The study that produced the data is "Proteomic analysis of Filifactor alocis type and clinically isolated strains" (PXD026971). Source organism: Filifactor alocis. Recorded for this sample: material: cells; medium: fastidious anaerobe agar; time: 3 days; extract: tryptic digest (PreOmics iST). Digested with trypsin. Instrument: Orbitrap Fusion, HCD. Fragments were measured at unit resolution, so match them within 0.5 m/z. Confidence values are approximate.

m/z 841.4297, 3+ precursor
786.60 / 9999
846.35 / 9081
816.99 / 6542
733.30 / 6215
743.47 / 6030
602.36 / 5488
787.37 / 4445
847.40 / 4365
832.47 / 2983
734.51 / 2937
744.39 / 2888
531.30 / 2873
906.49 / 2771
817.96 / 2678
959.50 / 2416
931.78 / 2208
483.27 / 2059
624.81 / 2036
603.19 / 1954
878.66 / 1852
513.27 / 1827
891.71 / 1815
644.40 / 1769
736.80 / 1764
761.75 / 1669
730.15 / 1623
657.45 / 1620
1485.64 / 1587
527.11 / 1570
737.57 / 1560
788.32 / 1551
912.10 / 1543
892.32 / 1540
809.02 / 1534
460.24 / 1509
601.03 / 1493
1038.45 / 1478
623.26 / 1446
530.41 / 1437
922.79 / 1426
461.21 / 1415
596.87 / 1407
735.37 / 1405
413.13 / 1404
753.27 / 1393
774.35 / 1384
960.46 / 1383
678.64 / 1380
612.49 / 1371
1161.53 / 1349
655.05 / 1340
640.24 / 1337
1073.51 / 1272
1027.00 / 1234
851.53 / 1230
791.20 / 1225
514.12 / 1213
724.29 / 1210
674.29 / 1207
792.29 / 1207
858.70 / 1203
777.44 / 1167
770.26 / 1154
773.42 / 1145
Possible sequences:
* INSDTIFVFPNNSNIIMAANQAK - high, 99%
Mods: none; Formula: C111H176N30O35S; Intensity explained: 42%; Cleavages seen: 10 of 22; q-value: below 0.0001; Protein's organism: Filifactor alocis; Observed mass: 2521.267 Da; Stretches of unproven order: I1-I6, F7-V8, P10-N11, N12-S13, N20-K23
Ions assigned: 846.35 is y8, 816.99 is y15²⁺, 733.30 is y7, 743.47 is y14²⁺, 602.36 is y6, 847.40 is y8 13C, 531.30 is y5 or b5, 959.50 is y9, 624.81 is b11²⁺, 603.19 is y6 13C, 513.27 is b5-H2O or y5-H2O, 644.40 is b6, 1485.64 is y14, 460.24 is y4, 413.13 is b4-NH3, 774.35 is b7-NH3, 960.46 is y9 13C, 1073.51 is y10, 773.42 is b7-H2O or b14-H2O²⁺